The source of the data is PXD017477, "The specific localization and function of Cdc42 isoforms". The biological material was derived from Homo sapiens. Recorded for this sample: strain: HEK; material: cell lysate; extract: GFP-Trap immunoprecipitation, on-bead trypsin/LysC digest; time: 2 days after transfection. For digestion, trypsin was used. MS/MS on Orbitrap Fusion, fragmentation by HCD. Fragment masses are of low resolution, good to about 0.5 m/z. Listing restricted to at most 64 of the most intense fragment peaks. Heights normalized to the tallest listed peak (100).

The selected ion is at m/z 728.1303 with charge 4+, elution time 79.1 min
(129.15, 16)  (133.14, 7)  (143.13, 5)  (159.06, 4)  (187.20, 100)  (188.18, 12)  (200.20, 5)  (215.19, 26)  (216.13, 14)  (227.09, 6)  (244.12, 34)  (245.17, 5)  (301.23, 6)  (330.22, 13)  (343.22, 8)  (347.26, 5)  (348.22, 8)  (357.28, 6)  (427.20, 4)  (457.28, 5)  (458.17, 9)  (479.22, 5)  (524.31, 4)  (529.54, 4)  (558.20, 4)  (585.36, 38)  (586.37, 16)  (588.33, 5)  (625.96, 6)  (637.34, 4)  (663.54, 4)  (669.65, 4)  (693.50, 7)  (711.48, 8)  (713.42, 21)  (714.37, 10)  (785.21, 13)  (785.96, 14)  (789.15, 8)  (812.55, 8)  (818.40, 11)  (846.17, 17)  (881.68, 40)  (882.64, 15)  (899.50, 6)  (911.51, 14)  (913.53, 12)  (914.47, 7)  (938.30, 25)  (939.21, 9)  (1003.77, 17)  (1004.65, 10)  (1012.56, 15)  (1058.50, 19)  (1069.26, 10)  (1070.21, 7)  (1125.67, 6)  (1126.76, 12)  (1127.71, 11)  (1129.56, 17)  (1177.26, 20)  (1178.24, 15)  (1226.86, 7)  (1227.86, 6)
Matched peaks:
187.20: a2
215.19: b2
330.22: b3
357.28: y6²⁺
457.28: y8²⁺
458.17: b4
585.36: y5
586.37: y5 isotope
713.42: y6
714.37: y6 isotope
785.21: y21³⁺
789.15: y14²⁺
812.55: y7
818.40: y22³⁺
846.17: y15²⁺
881.68: y16²⁺
913.53: y8
914.47: y8 isotope
938.30: y17²⁺
1003.77: y18²⁺
1012.56: y9
1069.26: y19²⁺
1125.67: y10
1126.76: y20²⁺
1177.26: y21²⁺
1226.86: y22²⁺
Best match: TLDQVTDMMIANSHNLIVTVKPANQR
Match confidence: very high
Mods: none
Molecular formula: C123H209N37O40S2
Error: +0.8 ppm
Intensity explained: 58%
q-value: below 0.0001
Protein: Partitioning defective 6 homolog gamma (PARD6G, Q9BYG4)
Species: Homo sapiens